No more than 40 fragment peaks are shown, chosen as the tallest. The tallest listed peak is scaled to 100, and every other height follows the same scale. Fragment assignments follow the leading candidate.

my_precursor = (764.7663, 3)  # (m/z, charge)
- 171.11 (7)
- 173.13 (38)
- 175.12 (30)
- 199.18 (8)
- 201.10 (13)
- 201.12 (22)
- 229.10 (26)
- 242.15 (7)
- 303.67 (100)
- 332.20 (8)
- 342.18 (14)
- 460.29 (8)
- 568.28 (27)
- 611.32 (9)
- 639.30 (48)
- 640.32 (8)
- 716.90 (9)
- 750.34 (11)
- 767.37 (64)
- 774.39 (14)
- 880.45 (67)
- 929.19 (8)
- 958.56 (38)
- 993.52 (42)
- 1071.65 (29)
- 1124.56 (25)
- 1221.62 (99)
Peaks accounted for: 175.12 y1 +R; 568.28 y4 +YTE; 639.30 y5 +A; 767.37 y6 +Q; 880.45 y7 +I; 993.52 y8 +L; 1124.56 y9 +M; 1221.62 y10 +P; 611.32 y10^2; 460.29 b4; 958.56 b9; 1071.65 b10 +L; 750.34 y6-NH3; 171.11 internal GL; 201.10 internal PM-CO; 229.10 internal PM; 242.15 internal IQ; 332.20 internal FAI; 342.18 internal LPM
Putative IDs:
1) KFAIITGLNLPMLIQAYTER 99%
Modifications: none
Molecular formula: C106H174N26O28S
Theoretical neutral mass: 2291.2712 Da
Precursor mass error: +2.6 ppm
Explained intensity: 73%
Protein's organism: Streptococcus mutans
Precursor neutral mass: 2291.277 Da
Order not shown by the fragments: K1-I4, I5-N9, Y17-E19

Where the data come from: The sample was taken from Streptococcus mutans serotype C. Sample details: material: cytoplasmic membrane; medium: Terleckyj defined medium; genotype: wild type. Proteolysis was carried out with trypsin. Data acquired on Q Exactive HF.